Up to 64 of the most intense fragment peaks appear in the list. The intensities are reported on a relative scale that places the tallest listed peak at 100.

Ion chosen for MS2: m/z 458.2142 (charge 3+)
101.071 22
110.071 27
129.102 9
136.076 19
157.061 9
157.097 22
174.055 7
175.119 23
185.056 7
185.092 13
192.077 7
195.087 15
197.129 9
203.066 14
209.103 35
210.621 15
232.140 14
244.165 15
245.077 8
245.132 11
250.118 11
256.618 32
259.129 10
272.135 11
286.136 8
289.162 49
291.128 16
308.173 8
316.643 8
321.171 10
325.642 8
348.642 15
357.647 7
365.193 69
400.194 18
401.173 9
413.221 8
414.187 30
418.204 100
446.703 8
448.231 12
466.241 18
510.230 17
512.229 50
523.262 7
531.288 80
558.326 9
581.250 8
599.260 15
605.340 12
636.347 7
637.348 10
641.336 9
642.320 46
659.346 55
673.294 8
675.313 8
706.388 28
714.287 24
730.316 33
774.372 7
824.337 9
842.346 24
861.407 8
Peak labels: {"y_1 +R": 175.119, "y_2 +N": 289.162, "y_3 +E": 418.204, "y_4 +I": 531.288, "y_5 +Q": 659.346, "y_6 +D": 774.372, "y_7 +S": 861.407, "b_2 +HG": 195.087, "b_3 +L": 308.173, "b_4 +G": 365.193, "b_5 +M(+15.99)": 512.229, "b_5++": 256.618, "b_6 +S": 599.260, "b_7 +D": 714.287, "b_7++": 357.647, "b_8 +Q": 842.346, "y_2-NH3": 272.135, "y_3-H2O": 400.194, "y_3-NH3": 401.173, "y_5-H2O": 641.336, "y_5-NH3": 642.320, "y_5-H2O++": 321.171, "b_5-CH4SO": 448.231, "b_6-H2O": 581.250, "b_6-H2O++": 291.128, "b_7-H2O++": 348.642, "b_8-H2O": 824.337, "int(SD-H2O)": 185.056, "int(SD)": 203.066, "imm(Q)": 101.071, "imm(H)": 110.071}
First choice: HGLGM(+15.99)SDQIENR (0.99)
Mods: oxidation on M5
Chemical formula: C54H89N19O21S
Theoretical neutral mass: 1371.6201 Da
Error: +0.5 ppm
Source protein: Argininosuccinate synthase (argG, A0AA37BVT4)
Protein positions: 276-287
Taxon: Streptomyces albidoflavus
Observed mass: 1371.621 Da

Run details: The enzyme used for digestion was trypsin. Instrument used: Orbitrap Exploris 480. Fragmentation used: HCD.